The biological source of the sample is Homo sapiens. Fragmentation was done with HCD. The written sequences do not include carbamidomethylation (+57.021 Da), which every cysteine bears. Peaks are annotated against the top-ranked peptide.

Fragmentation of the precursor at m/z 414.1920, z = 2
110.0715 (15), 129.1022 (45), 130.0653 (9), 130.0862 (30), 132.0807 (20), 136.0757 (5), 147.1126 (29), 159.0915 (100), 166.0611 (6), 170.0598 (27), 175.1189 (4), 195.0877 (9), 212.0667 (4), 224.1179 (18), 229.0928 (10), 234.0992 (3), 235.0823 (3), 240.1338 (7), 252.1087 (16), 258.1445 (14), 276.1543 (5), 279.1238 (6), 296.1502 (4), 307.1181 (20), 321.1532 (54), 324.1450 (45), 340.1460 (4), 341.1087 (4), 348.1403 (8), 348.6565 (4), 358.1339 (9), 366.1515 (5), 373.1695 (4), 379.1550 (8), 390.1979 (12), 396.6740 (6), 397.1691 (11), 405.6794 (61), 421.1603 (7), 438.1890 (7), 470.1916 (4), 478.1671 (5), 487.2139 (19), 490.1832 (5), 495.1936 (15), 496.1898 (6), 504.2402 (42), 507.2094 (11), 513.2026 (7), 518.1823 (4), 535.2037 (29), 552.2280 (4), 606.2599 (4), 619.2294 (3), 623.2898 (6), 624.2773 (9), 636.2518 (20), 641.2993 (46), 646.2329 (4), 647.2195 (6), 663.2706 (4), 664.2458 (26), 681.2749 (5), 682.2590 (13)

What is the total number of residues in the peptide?
Its length is 6 residues.

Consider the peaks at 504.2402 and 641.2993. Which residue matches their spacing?
The separation is 137.0591, consistent with histidine (H) at residue mass 137.0589.

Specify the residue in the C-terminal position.
K (lysine).

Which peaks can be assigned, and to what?
H immonium	110.07
y1-H2O	129.10
y1-NH3	130.09
y1	147.11
W immonium	159.09
internal NN	229.09
internal HN	252.11
y2-H2O	258.14
y2	276.15
a2	296.15
y5++	321.15
b2	324.15
internal NNE	358.13
internal HNN	366.15
y3-NH3	373.17
y3	390.20
precursor-NH3++	405.68
b3-NH3	421.16
b3	438.19
y4-NH3	487.21
internal HNNE	495.19
y4	504.24
b4-NH3	535.20
b4	552.23
y5-H2O	623.29
y5-NH3	624.28
y5	641.30
b5-NH3	664.25
b5	681.27

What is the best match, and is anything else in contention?
1. WHNNEK (near certain)